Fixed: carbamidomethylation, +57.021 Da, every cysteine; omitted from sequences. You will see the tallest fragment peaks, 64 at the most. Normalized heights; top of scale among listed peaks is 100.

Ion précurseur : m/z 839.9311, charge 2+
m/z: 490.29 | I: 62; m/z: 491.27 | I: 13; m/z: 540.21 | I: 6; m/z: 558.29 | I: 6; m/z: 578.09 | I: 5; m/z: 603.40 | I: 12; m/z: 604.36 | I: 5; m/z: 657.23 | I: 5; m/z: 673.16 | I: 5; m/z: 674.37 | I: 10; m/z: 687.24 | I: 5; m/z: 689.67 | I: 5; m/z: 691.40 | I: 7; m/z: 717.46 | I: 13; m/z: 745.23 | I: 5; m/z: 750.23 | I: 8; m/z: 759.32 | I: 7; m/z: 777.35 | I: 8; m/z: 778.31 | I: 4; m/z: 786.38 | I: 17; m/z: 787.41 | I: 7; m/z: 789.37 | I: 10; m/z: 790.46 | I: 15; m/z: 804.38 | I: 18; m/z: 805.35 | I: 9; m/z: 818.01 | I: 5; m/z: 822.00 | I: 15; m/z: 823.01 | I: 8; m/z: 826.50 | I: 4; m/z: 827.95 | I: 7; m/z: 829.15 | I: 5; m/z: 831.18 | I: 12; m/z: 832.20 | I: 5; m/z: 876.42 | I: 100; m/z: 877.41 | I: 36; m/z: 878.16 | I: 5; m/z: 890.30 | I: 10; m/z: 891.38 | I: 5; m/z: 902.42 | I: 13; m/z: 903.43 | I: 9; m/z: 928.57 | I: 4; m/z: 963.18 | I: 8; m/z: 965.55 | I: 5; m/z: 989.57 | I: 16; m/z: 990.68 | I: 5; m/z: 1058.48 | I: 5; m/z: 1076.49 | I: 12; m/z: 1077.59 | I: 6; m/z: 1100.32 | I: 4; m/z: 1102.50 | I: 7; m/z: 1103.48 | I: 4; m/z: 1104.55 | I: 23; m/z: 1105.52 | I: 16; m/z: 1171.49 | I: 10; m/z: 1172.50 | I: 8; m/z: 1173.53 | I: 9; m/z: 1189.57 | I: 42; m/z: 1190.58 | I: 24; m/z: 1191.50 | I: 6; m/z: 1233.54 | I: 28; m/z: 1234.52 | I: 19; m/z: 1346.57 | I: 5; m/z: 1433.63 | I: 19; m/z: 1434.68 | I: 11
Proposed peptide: AEAYAASLLDALPSMR (0.98)
Modifications: none; Elemental formula: C73H119N19O24S; Monoisotopic mass: 1677.8396 Da; Explained intensity: 41%; From protein: Peptidase M16C associated domain-containing protein (KP509_22G008200, A0A8T2S2I4); Taxon: Ceratopteris richardii; Observed mass: 1677.848 Da; Residues the ladder does not order: E2-A5, S7-L8, P13-R16
Peak annotations: 490.29 y4; 491.27 y4 13C; 603.40 y5; 604.36 y5 13C; 657.23 y6-NH3; 674.37 y6; 759.32 b8-H2O; 777.35 b8; 778.31 b8 13C; 789.37 y7; 804.38 y15^2+; 831.18 precursor-H2O^2+; 890.30 b9; 891.38 b9 13C; 902.42 y8; 903.43 y8 13C; 1058.48 b11-H2O; 1076.49 b11; 1077.59 b11 13C; 1102.50 y10; 1103.48 y10 13C; 1171.49 b12-H2O; 1172.50 b12-H2O 13C; 1173.53 y11; 1189.57 b12; 1190.58 b12 13C

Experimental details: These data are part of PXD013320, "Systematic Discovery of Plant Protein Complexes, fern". Biological source: Ceratopteris richardii. Sample conditions: run type: fraction series; material: frond extract; extract: native extract, size exclusion chromatography. The digestion used trypsin. Instrument for these spectra: Orbitrap Fusion. Low-resolution MS/MS; allow 0.5 m/z on fragment masses.